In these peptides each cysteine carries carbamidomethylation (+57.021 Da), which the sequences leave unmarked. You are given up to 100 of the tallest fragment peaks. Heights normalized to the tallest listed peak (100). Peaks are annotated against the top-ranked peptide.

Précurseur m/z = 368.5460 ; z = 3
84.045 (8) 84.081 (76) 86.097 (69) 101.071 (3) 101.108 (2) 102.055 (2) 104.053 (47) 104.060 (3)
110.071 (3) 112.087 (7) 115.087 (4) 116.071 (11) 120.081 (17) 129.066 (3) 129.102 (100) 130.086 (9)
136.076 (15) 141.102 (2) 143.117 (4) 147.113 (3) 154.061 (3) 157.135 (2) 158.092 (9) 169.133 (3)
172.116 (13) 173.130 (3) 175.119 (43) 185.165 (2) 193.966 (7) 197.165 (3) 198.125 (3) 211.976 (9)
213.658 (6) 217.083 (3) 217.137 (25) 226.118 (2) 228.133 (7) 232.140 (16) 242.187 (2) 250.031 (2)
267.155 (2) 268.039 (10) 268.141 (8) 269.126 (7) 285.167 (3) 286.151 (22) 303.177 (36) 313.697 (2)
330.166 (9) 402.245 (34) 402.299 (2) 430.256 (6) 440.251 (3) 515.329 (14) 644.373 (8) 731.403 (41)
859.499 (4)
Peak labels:
175.119 → y1
303.177 → y2
402.245 → y3
515.329 → y4
644.373 → y5
731.403 → y6
859.499 → y7
430.256 → y7++
158.092 → y1-NH3
285.167 → y2-H2O
286.151 → y2-NH3
217.137 → a2
217.083 → int(SE)
228.133 → int(VQ)
242.187 → int(IK)
330.166 → int(SEL)
84.045 → Imm-E-H2O
84.081 → Imm-K-NH3
86.097 → Imm-L/I
101.071 → Imm-Q
101.108 → Imm-K
102.055 → Imm-E
104.053 → Imm-M
112.087 → Imm-R-NH3
Likeliest peptide: MIKSELVQR (almost certain, 99%)
Mods: none
Theoretical neutral mass: 1102.6169 Da
Mass error: -0.6 ppm
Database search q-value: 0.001
Observed mass: 1102.616 Da
Stretches of unproven order: M1-I2

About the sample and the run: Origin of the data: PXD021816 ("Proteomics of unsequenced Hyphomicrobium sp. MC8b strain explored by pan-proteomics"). Sample origin: Hyphomicrobium sp. MC8b. Recorded for this sample: strain: MC8b; material: cells; medium: mineral minimal medium; time: exponential phase; genome: PRJEB40967. Enzyme: trypsin. MS used: Q Exactive HF.